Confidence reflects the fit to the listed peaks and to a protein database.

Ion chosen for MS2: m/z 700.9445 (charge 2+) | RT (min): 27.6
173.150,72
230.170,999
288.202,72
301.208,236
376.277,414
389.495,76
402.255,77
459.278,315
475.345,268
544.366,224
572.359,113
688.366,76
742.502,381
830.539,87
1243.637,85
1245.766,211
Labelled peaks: 230.17 whole tag | 376.28 y1+ | 742.50 y5+ | 459.28 b3+ | 475.35 y2+ | 301.21 b1+ | 544.37 a4+ | 572.36 b4+ | 402.26 b2+
Proposed sequence: [TMT6plex]-ATGISPGIVK[TMT6plex]
Assignment confidence: 99%
Formula: C58[13C]8H115N13[15N]2O17
Calculated mass: 1399.8804 Da
Explained intensity: 82%
From protein: Dehydrogenase/reductase SDR family member 11 (dhrs11b.2, F1QDB3)
Protein positions: 188-197
Observed mass: 1399.874 Da
Residues whose order the peaks leave open: P6-I8

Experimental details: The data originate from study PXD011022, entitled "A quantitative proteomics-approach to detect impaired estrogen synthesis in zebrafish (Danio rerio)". Biological source: Danio rerio. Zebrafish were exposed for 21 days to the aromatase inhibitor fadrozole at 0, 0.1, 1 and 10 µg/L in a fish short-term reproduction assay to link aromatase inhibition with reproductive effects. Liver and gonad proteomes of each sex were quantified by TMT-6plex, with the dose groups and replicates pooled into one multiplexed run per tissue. Recorded for this sample: material: liver; time: 21 days exposure. The protein sample was treated with trypsin for digestion. MS/MS acquired on Q Exactive.